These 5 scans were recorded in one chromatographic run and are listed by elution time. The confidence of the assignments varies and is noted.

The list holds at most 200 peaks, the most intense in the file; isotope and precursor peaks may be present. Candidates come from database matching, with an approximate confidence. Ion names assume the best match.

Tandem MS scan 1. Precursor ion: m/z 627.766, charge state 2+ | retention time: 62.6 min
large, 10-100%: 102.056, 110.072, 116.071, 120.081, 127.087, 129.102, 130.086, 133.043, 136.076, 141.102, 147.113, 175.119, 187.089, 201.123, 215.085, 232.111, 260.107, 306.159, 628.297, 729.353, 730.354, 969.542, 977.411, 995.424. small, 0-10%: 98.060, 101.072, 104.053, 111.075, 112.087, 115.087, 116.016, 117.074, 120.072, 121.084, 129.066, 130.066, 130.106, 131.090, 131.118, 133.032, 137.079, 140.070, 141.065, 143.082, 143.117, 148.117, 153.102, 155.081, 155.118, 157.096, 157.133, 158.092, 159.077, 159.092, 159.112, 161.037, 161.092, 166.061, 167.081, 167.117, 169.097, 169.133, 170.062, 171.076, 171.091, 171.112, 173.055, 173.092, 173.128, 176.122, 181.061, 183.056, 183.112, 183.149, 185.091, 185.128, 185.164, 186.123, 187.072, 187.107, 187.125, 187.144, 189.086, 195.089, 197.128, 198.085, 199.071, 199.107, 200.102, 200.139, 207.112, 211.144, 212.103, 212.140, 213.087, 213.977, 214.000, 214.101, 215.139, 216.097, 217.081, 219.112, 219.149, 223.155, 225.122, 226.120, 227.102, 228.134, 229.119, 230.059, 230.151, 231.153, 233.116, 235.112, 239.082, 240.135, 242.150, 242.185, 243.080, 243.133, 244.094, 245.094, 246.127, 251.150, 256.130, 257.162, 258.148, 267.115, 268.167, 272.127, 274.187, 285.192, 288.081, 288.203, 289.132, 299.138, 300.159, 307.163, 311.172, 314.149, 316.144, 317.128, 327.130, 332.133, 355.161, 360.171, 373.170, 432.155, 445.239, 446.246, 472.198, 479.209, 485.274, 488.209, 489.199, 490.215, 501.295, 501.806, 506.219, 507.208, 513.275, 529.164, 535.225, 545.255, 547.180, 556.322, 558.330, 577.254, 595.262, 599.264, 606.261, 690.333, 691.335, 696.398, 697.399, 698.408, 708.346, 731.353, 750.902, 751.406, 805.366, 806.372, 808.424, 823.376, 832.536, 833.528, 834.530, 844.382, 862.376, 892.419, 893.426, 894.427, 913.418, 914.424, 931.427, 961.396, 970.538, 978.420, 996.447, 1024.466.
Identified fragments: 175.12 y1 +R, 306.16 y2 +M, 595.26 y4 +AW[+31.9898], 708.35 y5 +I, 823.38 y6 +D, 995.42 y8 +GD, 260.11 b2 +C[+57.0215]V, 317.13 b3 +G, 432.16 b4 +D, 547.18 b5 +D, 158.09 y1-NH3, 506.22 y3-H2O, 577.25 y4-H2O, 805.37 y6-H2O, 977.41 y8-H2O, 133.04 a1, 232.11 a2, 289.13 a3, 288.08 int(GDD), 104.05 M immonium, 112.09 R-NH3 immonium, 159.09 W immonium, 176.12 y1 iso1, 233.12 a2 iso1, 307.16 y2 iso1, 806.37 y6-H2O iso1, 978.42 y8-H2O iso1
Best hit: C[+57.0215]VGDDIAW[+31.9898]MR (prob. 0.90)

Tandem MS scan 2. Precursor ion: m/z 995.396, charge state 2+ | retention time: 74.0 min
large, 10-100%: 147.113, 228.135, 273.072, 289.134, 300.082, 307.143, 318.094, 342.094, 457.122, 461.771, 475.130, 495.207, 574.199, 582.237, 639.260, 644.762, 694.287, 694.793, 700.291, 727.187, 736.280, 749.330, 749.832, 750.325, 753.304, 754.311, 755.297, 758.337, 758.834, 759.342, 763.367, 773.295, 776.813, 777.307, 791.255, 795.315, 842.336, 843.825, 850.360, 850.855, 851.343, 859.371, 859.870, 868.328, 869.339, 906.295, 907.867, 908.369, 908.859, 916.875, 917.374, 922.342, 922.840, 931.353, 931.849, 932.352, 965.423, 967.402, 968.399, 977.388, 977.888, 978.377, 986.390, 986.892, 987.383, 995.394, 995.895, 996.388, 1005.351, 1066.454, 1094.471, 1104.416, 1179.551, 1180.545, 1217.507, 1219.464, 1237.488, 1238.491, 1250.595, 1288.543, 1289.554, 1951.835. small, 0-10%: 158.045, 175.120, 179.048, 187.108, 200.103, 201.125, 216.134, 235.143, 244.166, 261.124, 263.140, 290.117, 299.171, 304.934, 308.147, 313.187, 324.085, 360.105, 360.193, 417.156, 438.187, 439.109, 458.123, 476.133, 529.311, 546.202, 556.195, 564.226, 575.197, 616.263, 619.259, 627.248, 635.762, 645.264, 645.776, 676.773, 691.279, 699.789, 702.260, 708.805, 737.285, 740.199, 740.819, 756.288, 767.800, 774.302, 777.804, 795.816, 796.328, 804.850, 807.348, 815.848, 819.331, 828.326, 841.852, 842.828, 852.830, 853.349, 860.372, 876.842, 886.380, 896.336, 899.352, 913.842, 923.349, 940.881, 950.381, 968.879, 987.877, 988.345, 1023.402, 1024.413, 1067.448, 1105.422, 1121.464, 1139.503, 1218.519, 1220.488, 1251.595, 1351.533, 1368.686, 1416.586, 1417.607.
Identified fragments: none made
Best hit: no confident match

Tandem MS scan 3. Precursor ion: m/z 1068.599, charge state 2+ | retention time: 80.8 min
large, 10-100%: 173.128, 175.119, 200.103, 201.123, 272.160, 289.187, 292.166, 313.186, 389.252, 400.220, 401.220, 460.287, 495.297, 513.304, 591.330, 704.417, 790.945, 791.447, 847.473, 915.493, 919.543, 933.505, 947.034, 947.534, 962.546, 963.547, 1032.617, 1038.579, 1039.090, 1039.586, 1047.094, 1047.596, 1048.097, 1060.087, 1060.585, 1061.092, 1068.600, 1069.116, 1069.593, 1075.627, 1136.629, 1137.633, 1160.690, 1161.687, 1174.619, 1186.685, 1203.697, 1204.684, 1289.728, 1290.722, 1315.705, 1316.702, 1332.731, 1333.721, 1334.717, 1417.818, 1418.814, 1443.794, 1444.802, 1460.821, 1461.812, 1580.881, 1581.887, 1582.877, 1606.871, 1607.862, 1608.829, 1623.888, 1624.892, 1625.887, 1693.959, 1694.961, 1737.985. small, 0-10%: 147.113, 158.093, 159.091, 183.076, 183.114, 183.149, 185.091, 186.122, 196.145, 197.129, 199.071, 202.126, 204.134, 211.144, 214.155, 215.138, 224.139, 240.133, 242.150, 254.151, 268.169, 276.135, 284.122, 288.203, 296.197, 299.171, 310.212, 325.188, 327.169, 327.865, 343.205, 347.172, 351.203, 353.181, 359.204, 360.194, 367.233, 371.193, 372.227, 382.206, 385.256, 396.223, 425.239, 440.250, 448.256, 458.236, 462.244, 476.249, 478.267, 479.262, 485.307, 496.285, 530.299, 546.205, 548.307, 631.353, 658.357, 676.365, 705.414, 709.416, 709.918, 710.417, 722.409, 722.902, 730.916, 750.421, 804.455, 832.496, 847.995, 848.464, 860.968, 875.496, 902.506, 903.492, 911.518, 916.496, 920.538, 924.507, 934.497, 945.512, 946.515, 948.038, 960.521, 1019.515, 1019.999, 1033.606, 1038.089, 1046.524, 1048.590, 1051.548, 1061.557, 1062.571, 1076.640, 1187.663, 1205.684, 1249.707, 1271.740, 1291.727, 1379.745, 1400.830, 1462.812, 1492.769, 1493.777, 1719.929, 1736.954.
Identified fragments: 175.12 y1 +R, 288.20 y2 +L, 389.25 y3 +T, 460.29 y4 +A, 591.33 y5 +M, 704.42 y6 +L, 962.55 y8 +SK[+43.0058], 1075.63 y9 +L, 1203.70 y10 +Q, 1332.73 y11 +E, 1460.82 y12 +K, 730.92 y12++, 1623.89 y13 +Y, 201.12 b2 +TV, 272.16 b3 +A, 400.22 b4 +Q, 513.30 b5 +L, 676.37 b6 +Y, 804.46 b7 +K, 933.51 b8 +E, 1061.56 b9 +Q, 158.09 y1-NH3, 372.23 y3-NH3, 945.51 y8-NH3, 1315.71 y11-NH3, 1443.79 y12-NH3, 722.41 y12-NH3++, 1606.87 y13-NH3, 924.51 y15-NH3++, 183.11 b2-H2O, 254.15 b3-H2O, 382.21 b4-H2O, 495.30 b5-H2O, 658.36 b6-H2O, 915.49 b8-H2O, 173.13 a2, 485.31 a5, 1060.09 precursor-NH3++, 1068.60 precursor++, 197.13 int(TL-H2O), 200.10 int(AQ), 214.16 int(QL-CO), 215.14 int(TL), 242.15 int(QL), 292.17 int(YK), 299.17 int(VAQ), 313.19 int(AQL), 353.18 int(EQL-H2O), 371.19 int(EQL), 476.25 int(AQLY), 202.13 b2 iso1, 401.22 b4 iso1, 705.41 y6 iso1, 916.50 b8-H2O iso1, 946.52 y8-NH3 iso1, 963.55 y8 iso1, 1060.59 precursor-NH3++ iso1, 1061.09 precursor-NH3++ iso2, 1076.64 y9 iso1, 1316.70 y11-NH3 iso1, 1444.80 y12-NH3 iso1, 1461.81 y12 iso1, 1462.81 y12 iso2, 1607.86 y13-NH3 iso1, 1624.89 y13 iso1, 1625.89 y13 iso2
Best hit: TVAQLYKEQLSK[+43.0058]LMATLR (prob. 0.90)

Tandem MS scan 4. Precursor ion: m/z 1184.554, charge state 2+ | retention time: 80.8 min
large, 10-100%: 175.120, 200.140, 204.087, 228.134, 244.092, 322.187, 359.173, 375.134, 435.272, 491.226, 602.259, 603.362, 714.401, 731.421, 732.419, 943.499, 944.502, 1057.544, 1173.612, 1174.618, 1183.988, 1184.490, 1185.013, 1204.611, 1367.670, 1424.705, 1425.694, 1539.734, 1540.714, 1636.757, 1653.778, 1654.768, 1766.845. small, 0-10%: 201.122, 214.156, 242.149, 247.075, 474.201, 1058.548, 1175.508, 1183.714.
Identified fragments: 175.12 y1 +R, 322.19 y2 +F, 435.27 y3 +L, 603.36 y5 +PA, 731.42 y6 +Q, 943.50 y8 +PD, 1057.54 y9 +N, 1204.61 y10 +F, 1367.67 y11 +Y, 1424.71 y12 +G, 1539.73 y13 +N[+0.9840], 1653.78 y14 +N, 1766.85 y15 +I, 228.13 b2 +NI, 359.17 b3 +M, 474.20 b4 +D, 602.26 b5 +Q, 714.40 y6-NH3, 200.14 a2, 214.16 int(QI-CO), 242.15 int(QI), 244.09 int(DQ), 247.08 int(MD), 375.13 int(MDQ), 732.42 y6 iso1, 944.50 y8 iso1, 1058.55 y9 iso1, 1654.77 y14 iso1
Best hit: NIMDQINN[+0.9840]GYFNPDQPALFR (prob. 0.98)

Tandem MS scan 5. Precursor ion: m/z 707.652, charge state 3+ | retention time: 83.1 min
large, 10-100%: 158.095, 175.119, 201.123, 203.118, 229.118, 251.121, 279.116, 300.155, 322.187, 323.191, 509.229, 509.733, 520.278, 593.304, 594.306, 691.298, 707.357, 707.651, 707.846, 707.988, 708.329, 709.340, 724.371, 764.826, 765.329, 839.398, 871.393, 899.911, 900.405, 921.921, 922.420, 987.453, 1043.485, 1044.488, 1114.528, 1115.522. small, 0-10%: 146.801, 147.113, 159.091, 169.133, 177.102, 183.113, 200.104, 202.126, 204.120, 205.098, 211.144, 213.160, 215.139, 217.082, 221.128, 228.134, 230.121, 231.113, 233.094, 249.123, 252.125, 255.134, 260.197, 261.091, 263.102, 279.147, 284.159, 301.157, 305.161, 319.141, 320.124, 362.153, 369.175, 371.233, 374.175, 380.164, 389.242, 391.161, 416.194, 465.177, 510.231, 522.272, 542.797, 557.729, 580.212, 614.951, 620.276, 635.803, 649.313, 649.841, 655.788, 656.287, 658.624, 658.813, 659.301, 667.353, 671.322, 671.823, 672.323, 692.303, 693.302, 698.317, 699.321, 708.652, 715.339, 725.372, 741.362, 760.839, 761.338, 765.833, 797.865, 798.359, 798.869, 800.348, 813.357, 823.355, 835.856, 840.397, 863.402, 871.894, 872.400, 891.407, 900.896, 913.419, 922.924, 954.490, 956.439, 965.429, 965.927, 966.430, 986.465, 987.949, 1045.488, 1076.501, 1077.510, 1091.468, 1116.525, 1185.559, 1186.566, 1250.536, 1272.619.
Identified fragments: 175.12 y1 +R, 322.19 y2 +F, 522.27 y4 +AE, 593.30 y5 +A, 557.73 y10++, 655.79 y12++ +PV, 797.87 y15++ +GNI, 871.39 y16++ +F, 921.92 y17++ +T, 614.95 y17+++, 279.12 b2 +FM, 380.16 b3 +T, 158.10 y1-NH3, 305.16 y2-NH3, 691.30 y6-NH3, 760.84 y14-NH3++, 362.15 b3-H2O, 891.41 b8-NH3, 251.12 a2, 707.65 precursor+++, 319.14 int(FGN), 252.13 a2 iso1, 323.19 y2 iso1, 594.31 y5 iso1, 656.29 y12++ iso1, 692.30 y6-NH3 iso1, 707.99 precursor+++ iso1, 761.34 y14-NH3++ iso1, 798.36 y15++ iso1, 871.89 y16++ iso1, 872.40 y16++ iso2, 922.42 y17++ iso1, 922.92 y17++ iso2
Best hit: FMTFGNIPVPGVDDAAEFR + a calcium ion in place of two protons (+37.947 Da) (site open) (prob. 0.90)

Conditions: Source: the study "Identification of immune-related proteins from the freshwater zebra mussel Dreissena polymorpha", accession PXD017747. The material is from Dreissena polymorpha. The protease here was trypsin. Acquisition was done on Q Exactive HF.